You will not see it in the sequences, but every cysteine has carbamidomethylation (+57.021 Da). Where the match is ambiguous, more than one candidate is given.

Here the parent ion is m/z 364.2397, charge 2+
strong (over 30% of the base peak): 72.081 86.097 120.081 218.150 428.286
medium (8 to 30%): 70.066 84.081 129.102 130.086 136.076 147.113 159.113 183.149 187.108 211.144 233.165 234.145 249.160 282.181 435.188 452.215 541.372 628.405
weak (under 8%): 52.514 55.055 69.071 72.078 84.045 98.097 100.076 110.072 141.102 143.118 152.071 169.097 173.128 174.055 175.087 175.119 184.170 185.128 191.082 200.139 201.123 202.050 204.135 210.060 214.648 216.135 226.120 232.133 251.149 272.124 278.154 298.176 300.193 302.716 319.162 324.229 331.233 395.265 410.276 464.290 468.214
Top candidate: VSIPLAK (secure, 98%)
Calculated monoisotopic mass: 726.4640 Da
Bonds covered: 6 of 6
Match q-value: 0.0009
Precursor neutral mass: 726.465 Da
Order not fixed by the main ion series: none
Peak labels: 70.066: imm. P, 72.081: imm. V, 84.081: imm. K-NH3, 86.097: imm. L/I, 129.102: y1-H2O+, 130.086: y1-NH3+, 147.113: y1+, 159.113: a2+, 169.097: b2-H2O+, 183.149: int IP-CO, 185.128: int LA, 187.108: b2+, 200.139: y2-H2O+, 201.123: y2-NH3+, 211.144: int IP, 214.648: y4++, 218.150: y2+, 282.181: b3-H2O+, 298.176: int SIP, 300.193: b3+, 324.229: int IPL, 331.233: y3+, 395.265: int IPLA, 410.276: y4-H2O+, 428.286: y4+, 541.372: y5+, 628.405: y6+

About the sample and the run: The study's record names Caenorhabditis elegans and Homo sapiens. Enzyme: trypsin. Tandem mass spectra were obtained on Q Exactive HF by means of HCD fragmentation.